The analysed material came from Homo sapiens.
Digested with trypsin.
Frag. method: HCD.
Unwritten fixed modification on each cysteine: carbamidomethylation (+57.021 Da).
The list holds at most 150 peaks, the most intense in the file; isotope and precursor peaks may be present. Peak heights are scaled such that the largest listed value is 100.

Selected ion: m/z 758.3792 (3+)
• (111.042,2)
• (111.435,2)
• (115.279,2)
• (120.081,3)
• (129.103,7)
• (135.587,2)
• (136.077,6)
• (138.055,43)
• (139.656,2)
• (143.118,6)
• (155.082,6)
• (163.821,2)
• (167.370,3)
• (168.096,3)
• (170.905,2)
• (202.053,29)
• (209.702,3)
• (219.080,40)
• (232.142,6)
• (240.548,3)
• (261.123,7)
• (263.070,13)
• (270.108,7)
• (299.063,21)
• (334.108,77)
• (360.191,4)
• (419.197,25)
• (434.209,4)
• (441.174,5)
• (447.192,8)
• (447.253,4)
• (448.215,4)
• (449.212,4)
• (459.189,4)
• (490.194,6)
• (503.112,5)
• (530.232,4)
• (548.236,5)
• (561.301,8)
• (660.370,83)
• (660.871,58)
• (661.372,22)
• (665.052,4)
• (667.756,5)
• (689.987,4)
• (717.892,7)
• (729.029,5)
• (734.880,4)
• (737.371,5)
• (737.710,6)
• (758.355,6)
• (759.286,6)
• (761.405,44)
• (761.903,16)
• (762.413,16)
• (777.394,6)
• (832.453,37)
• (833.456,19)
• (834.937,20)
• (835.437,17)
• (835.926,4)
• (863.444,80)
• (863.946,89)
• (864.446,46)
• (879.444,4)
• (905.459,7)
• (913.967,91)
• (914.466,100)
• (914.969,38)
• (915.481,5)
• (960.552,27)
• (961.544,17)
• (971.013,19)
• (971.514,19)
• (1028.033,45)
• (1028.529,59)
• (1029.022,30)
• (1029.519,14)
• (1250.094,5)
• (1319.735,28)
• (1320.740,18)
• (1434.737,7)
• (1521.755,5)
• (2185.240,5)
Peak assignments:
y2 +GR: 232.142
y4 +SE: 448.215
y5 +I: 561.301
y8 +ASL: 832.453
y9 +K: 960.552
y12 +PYV: 1319.735
y12 2+: 660.370
y13 2+ +D: 717.892
y15 2+ +FS: 834.937
y16 2+ +G: 863.444
y17 2+ +T: 913.967
y19 2+ +DL: 1028.033
b2 +AM(+15.99): 219.080
b3 +D: 334.108
b4 +L: 447.192
b5 +T: 548.236
y17-NH3 2+: 905.459
b2-CH4SO: 155.082
b3-CH4SO: 270.108
b5-H2O: 530.232
a4: 419.197
int(PY): 261.123
int(M(+15.99)D): 263.070
int(PYV): 360.191
imm. F: 120.081
imm. Y: 136.077
y12 2+ M+1: 660.871
y12 2+ M+2: 661.372
y8 M+1: 833.456
y15 2+ M+1: 835.437
y16 2+ M+1: 863.946
y16 2+ M+2: 864.446
y17 2+ M+1: 914.466
y17 2+ M+2: 914.969
y19 2+ M+1: 1028.529
y19 2+ M+2: 1029.022
y19 2+ M+3: 1029.519
y12 M+1: 1320.740
Putative peptide: AM(+15.99)DLTGFSDPYVKASLISEGR, confident
Modifications: oxidation on M2 | Theoretical neutral mass: 2272.1045 Da | Intensity explained: 75% | Neutral mass: 2272.116 Da | Stretches of unproven order: A1-M2, F7-S8, P10-V12, A14-L16, S18-E19, G20-R21